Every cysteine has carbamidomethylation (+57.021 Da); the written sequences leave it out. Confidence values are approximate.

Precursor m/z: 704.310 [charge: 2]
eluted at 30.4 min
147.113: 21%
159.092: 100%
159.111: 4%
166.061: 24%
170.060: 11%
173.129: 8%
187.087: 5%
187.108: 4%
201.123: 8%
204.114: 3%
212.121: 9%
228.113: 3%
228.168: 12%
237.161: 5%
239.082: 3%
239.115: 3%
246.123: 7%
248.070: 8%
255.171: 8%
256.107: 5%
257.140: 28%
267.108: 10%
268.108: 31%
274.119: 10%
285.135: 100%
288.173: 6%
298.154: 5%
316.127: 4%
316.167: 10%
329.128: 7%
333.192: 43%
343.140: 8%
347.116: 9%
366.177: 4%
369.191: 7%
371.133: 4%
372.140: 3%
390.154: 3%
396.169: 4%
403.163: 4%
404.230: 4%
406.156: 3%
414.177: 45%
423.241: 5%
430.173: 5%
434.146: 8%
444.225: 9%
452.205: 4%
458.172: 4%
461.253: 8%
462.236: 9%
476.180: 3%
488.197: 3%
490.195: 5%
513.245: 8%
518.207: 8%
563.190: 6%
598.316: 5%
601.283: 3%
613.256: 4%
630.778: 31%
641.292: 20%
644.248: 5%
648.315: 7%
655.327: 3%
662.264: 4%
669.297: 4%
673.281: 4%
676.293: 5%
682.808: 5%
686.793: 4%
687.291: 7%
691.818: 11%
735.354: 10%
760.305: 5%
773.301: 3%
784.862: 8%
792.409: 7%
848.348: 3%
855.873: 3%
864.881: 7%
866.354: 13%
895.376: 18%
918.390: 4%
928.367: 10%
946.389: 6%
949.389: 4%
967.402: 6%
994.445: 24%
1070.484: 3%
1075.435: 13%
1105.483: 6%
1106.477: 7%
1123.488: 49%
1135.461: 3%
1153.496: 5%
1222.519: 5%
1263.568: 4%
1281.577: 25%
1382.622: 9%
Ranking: {"FHEVCSWEWK": "99%"}
Elemental formula: C66H86N16O17S | Calculated mass: 1406.6078 Da | Explained intensity: 59% | Bond coverage: 9 of 9 | Species: Equus caballus | Observed mass: 1406.605 Da
Matched peaks:
imm(W): 159.092
b2: 285.135
y8: 1123.488
b3: 414.177
y2: 333.192
y9²⁺: 630.778
a2: 257.140
y7: 994.445
y1: 147.113
y6: 895.376
b8: 1075.435
HE internal: 267.108
SW internal: 274.119
y5: 735.354
y2-NH3: 316.167
y3-H2O: 444.225
y3: 462.236
b4: 513.245
CS internal: 248.070
CSW internal: 434.146
SW-CO internal: 246.123
y4: 648.315
y8-H2O 13C: 1106.477
b7: 946.389
y8-H2O: 1105.483
CSWE internal: 563.190
b6: 760.305
SW-H2O internal: 256.107
SWE internal: 403.163
b5: 673.281
a7: 918.390
WE internal: 316.127
HEV internal: 366.177
b3-H2O: 396.169
HE-CO internal: 239.115
EVCS internal: 476.180

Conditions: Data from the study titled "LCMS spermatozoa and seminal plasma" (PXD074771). The specimen is from Equus caballus. Sample conditions: material: seminal plasma. The protein sample was treated with trypsin for digestion. Acquisition details: instrument Q Exactive HF, fragmentation HCD.